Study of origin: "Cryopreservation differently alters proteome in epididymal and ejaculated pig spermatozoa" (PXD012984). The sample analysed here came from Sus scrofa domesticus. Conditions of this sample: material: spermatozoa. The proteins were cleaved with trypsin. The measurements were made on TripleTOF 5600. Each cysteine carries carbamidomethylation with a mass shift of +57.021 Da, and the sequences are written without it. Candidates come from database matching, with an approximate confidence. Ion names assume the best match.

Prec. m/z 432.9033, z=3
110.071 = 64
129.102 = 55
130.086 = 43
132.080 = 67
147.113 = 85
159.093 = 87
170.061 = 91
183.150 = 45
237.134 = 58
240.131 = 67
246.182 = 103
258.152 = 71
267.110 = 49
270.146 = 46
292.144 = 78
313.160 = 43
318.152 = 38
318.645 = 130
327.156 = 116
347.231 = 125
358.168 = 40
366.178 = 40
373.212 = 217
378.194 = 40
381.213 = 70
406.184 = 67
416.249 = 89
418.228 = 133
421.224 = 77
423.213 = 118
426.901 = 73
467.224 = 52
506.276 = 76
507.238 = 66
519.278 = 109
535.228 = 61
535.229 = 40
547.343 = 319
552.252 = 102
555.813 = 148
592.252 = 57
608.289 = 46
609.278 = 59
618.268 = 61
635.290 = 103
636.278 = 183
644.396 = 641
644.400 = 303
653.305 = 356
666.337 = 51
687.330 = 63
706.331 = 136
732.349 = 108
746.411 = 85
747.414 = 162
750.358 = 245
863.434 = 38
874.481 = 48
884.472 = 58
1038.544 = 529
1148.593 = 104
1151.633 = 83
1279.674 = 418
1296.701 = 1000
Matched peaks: 110.071 (Imm-H), 129.102 (y1-H2O), 130.086 (y1-NH3), 147.113 (y1), 159.093 (Imm-W), 246.182 (y2), 318.152 (b5-H2O^2), 327.156 (b5^2), 347.231 (y3), 366.178 (VHE internal), 416.249 (y4-H2O), 423.213 (b3), 426.901 (prec-H2O^3), 467.224 (VHET internal), 506.276 (y9^2), 547.343 (y5), 552.252 (b4), 555.813 (y10^2), 635.290 (b5-H2O), 644.396 (y6), 653.305 (b5), 732.349 (b6-H2O), 750.358 (b6), 863.434 (b7), 874.481 (y8), 1296.701 (prec)
Top candidate: WVHETPISTVK
Conf.: high, 99%
PTMs: none; Elemental formula: C60H93N15O17; Error: +0.5 ppm; Intensity explained: 51%; Organism: Sus scrofa; Order not shown by the fragments: none